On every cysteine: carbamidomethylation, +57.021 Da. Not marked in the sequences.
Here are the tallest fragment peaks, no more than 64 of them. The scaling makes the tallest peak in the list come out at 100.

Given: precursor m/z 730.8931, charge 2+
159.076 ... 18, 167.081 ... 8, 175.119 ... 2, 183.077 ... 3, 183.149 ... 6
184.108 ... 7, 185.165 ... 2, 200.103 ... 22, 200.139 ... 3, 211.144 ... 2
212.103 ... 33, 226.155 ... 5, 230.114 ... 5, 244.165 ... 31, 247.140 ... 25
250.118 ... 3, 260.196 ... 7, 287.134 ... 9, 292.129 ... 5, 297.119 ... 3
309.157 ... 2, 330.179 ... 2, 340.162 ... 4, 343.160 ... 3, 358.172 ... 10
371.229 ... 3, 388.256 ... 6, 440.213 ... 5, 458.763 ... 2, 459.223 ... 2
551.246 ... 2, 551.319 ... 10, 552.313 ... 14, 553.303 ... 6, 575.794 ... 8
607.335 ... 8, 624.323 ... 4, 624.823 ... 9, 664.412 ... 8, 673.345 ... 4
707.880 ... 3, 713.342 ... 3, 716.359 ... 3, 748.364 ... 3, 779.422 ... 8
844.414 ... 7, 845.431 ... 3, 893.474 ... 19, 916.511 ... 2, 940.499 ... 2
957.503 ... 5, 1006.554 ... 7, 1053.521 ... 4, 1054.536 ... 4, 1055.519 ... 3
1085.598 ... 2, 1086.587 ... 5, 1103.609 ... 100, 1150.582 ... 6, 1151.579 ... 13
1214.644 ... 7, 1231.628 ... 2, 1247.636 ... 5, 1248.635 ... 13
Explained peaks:
260.196	y2
388.256	y3
551.319	y4
893.474	y7
1006.554	y8
1103.609	y9
552.313	y9^2
159.076	b2
230.114	b3
358.172	b4
371.229	y3-NH3
1085.598	y9-H2O
1086.587	y9-NH3
1214.644	y10-NH3
607.335	y10-H2O^2
212.103	b3-H2O
340.162	b4-H2O
1055.519	b10-H2O
330.179	a4
183.149	internal PI-CO
200.103	internal AQ
211.144	internal PI
287.134	internal SAQ
292.129	internal YQ
343.160	internal IND
440.213	internal PIND
716.359	internal PINDLY
Rank 1: ASAQPINDLYQLK (99%)
Modifications: none; Elemental formula: C65H105N17O21; Precursor error: +3.1 ppm; Intensity explained: 59%; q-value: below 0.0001; Source protein: ABC transporter (HlyB subfamily) (abcT5, O67184); Measured neutral mass: 1459.772 Da; Residues the ladder does not order: A1-S2, N7-L9, L12-K13

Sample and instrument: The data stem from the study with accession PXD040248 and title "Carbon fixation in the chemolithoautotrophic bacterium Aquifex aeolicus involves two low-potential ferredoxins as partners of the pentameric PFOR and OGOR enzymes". Sample from Aquifex aeolicus. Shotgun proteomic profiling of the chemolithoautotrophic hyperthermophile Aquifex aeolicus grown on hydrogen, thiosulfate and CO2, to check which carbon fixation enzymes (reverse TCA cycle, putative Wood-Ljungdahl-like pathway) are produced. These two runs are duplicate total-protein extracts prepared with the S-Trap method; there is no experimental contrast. Sample details: strain: VF5; material: cells; medium: SME mineral medium with thiosulfate under H2/CO2; time: late exponential phase; extract: total protein extract (5% SDS), S-Trap digestion. Digestion of the proteins employed trypsin. The instrument was Q Exactive, and the fragmentation method was HCD.